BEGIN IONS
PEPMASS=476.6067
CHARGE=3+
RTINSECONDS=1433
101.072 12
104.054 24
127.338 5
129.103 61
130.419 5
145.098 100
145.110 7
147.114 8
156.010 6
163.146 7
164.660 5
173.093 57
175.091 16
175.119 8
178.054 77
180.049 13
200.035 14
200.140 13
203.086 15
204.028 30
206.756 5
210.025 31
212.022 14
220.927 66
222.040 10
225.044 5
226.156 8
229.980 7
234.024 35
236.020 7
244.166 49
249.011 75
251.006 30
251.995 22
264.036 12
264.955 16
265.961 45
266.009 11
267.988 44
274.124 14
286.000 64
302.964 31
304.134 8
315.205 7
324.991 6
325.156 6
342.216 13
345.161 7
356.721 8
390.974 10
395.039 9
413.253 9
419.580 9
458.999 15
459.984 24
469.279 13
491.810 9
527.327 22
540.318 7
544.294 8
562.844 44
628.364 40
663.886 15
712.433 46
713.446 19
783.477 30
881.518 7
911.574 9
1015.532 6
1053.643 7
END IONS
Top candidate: TAMAAAKAPTKAAPK, probability 99%
Modifications: none | Elemental formula: C62H110N18O18S | Mass error: +1.2 ppm | Bond coverage: 11 of 14 | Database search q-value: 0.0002 | Source protein: Large ribosomal subunit protein eL24 (RPL24, P83731) | Neutral mass: 1426.798 Da | Residues the ladder does not order: P9-A12
Assignments:
ion	m/z
y1	147.114
y2	244.166
y3	315.205
y7	712.433
y7 2+	356.721
y8	783.477
y9	911.574
y10 2+	491.810
y11	1053.643
y11 2+	527.327
y12 2+	562.844
y13 2+	628.364
y14 2+	663.886
b2	173.093
b3	304.134
y1-H2O	129.103
y2-H2O	226.156
a2	145.098
AMA internal	274.124
AAAK internal	342.216
AMAA internal	345.161
PTKAA internal	469.279
imm(M)	104.054

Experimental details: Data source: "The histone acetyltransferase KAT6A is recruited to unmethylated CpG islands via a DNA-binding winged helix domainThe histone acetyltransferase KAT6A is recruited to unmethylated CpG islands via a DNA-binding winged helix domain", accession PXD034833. The sample was sourced from Homo sapiens. The sample: strain: HEK293; material: cells; extract: FLAG immunoprecipitation. The sample was digested using trypsin. Peptides were fragmented with HCD and the spectra were recorded on Q Exactive HF.